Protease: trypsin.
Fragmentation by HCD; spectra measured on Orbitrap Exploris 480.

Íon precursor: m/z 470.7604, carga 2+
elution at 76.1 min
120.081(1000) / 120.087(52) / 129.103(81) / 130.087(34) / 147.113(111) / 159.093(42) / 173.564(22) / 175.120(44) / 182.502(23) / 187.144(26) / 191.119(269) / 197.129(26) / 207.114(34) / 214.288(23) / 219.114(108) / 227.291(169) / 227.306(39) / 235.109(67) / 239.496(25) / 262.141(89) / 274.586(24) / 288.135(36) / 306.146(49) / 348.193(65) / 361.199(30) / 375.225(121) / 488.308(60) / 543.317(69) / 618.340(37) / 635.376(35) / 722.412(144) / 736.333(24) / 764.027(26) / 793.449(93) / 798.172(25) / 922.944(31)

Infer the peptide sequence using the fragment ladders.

For precursor m/z 470.7604 and charge 2+: neutral mass 939.506 Da.

y ladder, starting at 19.018 for water plus a proton, read from the C-terminus:
y1 147.113: +128.095 = K
y2 262.141: +115.028 = D
y3 375.225: +113.084 = L/I
y4 488.308: +113.083 = L/I
y5 635.376: +147.068 = F
y6 722.412: +87.036 = S
y7 793.449: +71.037 = A
Spacing between the final y ion and MH+: 147.06 = F

From a start of one proton (1.007), the b ions read from the N-terminal end:
b2 219.114: +218.107 = a gap consistent with A + F
b3 306.146: +87.032 = S

The spectrum matches FASFILDK, whose calculated mass is 939.507 Da. The masses do not tell L from I, so that choice is not read from the ladders.

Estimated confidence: 95%
Interpreted peaks:
  120.081 immonium F
  129.103 y1-H2O
  130.087 y1-NH3
  147.113 y1
  191.119 a2
  207.114 int(SF-CO)
  219.114 b2
  235.109 int(SF)
  262.141 y2
  288.135 b3-H2O
  306.146 b3
  348.193 int(SFI)
  375.225 y3
  488.308 y4
  635.376 y5
  722.412 y6
  793.449 y7